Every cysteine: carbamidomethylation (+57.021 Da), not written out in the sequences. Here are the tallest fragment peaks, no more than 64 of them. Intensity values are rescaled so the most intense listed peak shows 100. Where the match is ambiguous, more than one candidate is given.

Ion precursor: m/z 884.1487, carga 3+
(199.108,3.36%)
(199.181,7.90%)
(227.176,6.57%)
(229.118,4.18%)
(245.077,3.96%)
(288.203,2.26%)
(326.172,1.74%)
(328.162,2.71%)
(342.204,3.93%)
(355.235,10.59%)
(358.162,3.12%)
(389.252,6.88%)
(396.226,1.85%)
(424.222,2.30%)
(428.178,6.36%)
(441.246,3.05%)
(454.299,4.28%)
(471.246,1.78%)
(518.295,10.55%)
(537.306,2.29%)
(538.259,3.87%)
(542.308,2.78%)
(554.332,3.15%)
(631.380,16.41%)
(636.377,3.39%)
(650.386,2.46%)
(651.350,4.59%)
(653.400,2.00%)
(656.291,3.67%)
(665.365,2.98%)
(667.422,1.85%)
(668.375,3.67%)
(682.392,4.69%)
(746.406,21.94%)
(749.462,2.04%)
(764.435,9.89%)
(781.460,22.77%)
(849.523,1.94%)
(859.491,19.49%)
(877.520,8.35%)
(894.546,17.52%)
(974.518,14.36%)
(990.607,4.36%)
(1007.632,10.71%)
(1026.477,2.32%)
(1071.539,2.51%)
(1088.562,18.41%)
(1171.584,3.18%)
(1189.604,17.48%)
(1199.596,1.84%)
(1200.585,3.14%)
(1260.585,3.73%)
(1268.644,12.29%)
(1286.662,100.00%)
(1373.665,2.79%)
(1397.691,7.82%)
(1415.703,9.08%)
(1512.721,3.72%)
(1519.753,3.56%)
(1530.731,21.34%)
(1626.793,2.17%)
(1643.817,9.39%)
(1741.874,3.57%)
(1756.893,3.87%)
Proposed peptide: LLQVGGNVLLLDEPTNDLDIETLR
Chance of being right: 99%
Other possibilities: none
Modifications: none
Formula: C116H196N30O40
Backbone bonds with an ion: 19 of 23
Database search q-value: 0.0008
Precursor neutral mass: 2649.424 Da
Peaks accounted for: y2 = 288.203; y3 = 389.252; y4 = 518.295; y5 = 631.380; y6 = 746.406; y7 = 859.491; y8 = 974.518; y9 = 1088.562; y10 = 1189.604; y11 = 1286.662; y12 = 1415.703; y13 = 1530.731; y14 = 1643.817; y15 = 1756.893; b2 = 227.176; b3 = 355.235; b4 = 454.299; b7 = 682.392; b8 = 781.460; b9 = 894.546; b10 = 1007.632; y9-NH3 = 1071.539; y11-H2O = 1268.644; y12-H2O = 1397.691; y13-H2O = 1512.721; y14-NH3 = 1626.793; b7-NH3 = 665.365; b8-NH3 = 764.435; b9-NH3 = 877.520; b10-NH3 = 990.607; a2 = 199.181; int(PT) = 199.108; int(LD) = 229.118; int(DE) = 245.077; int(VGGN) = 328.162; int(LLD) = 342.204; int(LDE) = 358.162; int(PTND) = 428.178; int(LLDE) = 471.246; int(PTNDLD) = 656.291

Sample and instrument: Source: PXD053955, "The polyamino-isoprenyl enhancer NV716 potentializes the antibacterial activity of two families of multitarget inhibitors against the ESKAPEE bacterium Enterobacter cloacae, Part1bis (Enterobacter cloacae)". Taxonomy: Enterobacter cloacae. Recorded for this sample: strain: ATCC 23355; material: cell lysate; extract: streptavidin enrichment of click-labelled proteins. Cleavage enzyme: trypsin. What were the spectra measured on? Q Exactive Plus. Fragment m/z values are singly charged equivalents where a charge could be assigned, and as recorded otherwise.